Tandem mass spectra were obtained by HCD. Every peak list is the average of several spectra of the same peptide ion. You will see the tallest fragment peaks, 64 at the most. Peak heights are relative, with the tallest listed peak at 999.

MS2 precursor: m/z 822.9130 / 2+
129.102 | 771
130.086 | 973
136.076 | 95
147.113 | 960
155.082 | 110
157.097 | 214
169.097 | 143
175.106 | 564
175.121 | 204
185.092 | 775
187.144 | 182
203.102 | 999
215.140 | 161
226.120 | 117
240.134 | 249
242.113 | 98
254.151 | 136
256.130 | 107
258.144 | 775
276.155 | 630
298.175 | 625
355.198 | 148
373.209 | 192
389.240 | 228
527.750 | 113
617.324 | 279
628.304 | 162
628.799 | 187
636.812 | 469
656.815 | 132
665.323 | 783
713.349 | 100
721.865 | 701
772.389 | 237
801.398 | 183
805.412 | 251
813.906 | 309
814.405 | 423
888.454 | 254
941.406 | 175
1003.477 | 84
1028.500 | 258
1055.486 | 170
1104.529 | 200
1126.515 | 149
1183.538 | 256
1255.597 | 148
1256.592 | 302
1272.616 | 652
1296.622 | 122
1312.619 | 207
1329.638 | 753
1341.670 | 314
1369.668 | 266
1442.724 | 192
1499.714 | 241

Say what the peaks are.
ion	m/z
y1 +K	147.113
y2 +E	276.155
y3 +L	389.240
y5 +NN	617.324
y7 +RD	888.454
y8 +D	1003.477
y9 +T	1104.529
y11 +PA	1272.616
y11^2	636.812
y12 +G	1329.638
y12^2	665.323
y13 +L	1442.724
y13^2	721.865
y14^2 +T	772.389
b2 +TT	203.102
b4 +LG	373.209
b10	1028.500
b12 +NN	1256.592
b12^2	628.799
b13 +L	1369.668
y1-H2O	129.102
y1-NH3	130.086
y2-H2O	258.144
y11-NH3	1255.597
y11-NH3^2	628.304
y12-NH3	1312.619
y12-NH3^2	656.815
y13-NH3^2	713.349
b2-H2O	185.092
b3-H2O	298.175
b4-H2O	355.198
a2	175.106
a13	1341.670
prec-H2O^2	813.906
prec-NH3^2	814.405
int(GP)	155.082
int(PA)	169.097
int(TL-CO)	187.144
int(TL)	215.140
int(GPA)	226.120

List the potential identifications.
* TTLGPATDRDNNLEK: 99%

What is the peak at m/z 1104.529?
It is y9 at m/z 1104.529: the last 9 residues (TDRDNNLEK), charge 1+.

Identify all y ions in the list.
y1, y2, y3, y5, y7, y8, y9, y11, y12, y13 and y14.

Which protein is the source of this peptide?
Pyruvate kinase II (pykA, P21599), residues 12 to 26.